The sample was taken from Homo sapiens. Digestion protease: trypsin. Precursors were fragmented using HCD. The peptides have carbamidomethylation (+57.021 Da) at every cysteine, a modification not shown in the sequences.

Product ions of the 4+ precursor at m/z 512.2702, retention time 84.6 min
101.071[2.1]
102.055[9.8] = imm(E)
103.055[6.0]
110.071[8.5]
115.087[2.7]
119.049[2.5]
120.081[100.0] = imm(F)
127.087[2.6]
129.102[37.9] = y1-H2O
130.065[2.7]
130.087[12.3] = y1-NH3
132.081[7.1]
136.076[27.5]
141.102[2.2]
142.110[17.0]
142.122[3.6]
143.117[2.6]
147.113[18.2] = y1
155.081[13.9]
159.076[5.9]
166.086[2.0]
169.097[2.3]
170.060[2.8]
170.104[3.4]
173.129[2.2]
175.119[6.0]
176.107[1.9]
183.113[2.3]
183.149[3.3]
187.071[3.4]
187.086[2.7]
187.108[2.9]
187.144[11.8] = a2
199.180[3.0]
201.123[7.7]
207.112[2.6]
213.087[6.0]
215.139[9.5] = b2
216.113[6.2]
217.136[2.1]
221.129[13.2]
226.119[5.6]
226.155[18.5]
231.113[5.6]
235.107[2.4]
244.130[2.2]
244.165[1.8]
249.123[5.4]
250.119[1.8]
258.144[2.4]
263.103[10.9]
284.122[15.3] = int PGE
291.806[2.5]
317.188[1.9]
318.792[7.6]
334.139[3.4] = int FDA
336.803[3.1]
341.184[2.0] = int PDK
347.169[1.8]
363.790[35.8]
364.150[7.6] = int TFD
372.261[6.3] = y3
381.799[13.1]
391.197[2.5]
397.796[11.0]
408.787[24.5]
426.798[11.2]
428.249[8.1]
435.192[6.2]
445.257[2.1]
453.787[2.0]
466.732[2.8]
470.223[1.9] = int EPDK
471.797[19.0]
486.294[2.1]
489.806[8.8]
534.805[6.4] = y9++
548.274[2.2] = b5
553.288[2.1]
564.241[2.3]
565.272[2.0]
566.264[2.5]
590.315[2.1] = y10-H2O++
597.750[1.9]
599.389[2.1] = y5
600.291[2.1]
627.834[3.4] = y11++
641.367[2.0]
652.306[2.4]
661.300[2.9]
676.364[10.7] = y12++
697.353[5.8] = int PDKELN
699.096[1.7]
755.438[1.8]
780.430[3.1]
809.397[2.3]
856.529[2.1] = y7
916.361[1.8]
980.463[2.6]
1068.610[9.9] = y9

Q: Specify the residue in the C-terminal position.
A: K, that is, lysine.

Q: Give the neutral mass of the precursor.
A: The value is 2045.052 Da, the product of (m/z − 1.00728) and 4.

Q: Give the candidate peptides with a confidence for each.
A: ITFDAFPGEPDKELNPKK (secure)

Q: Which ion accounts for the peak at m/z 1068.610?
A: m/z 1068.610 corresponds to y9, i.e. the last 9 residues (PDKELNPKK), charge 1+.